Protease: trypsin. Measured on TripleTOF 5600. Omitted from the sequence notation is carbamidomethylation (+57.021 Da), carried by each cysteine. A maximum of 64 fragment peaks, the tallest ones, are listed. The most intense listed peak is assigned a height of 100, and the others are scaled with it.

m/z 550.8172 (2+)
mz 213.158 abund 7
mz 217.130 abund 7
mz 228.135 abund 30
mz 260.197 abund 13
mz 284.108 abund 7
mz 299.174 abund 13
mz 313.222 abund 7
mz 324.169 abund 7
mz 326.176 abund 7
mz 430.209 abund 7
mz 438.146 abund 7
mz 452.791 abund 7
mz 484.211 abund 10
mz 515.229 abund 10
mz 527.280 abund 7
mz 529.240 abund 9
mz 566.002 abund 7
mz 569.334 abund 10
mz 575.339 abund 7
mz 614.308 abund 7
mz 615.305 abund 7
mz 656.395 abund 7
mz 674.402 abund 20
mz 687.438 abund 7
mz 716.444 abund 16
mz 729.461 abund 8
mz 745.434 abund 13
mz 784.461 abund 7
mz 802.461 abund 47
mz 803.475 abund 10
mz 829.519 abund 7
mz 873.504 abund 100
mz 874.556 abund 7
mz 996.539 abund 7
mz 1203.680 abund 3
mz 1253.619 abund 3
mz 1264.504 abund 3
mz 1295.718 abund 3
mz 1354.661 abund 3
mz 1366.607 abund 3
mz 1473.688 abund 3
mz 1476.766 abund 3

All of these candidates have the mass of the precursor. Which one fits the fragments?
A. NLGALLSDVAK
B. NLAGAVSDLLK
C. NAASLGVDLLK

(B)
Matched b and y ion counts: 3 for A, 8 for B and 1 for C.

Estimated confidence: very high
Peak assignments: 260.197 y2+ +LK | 575.339 y5+ +SDL | 674.402 y6+ +V | 745.434 y7+ +A | 802.461 y8+ +G | 873.504 y9+ +A | 228.135 b2+ +NL | 299.174 b3+ +A | 656.395 y6-H2O+ | 784.461 y8-H2O+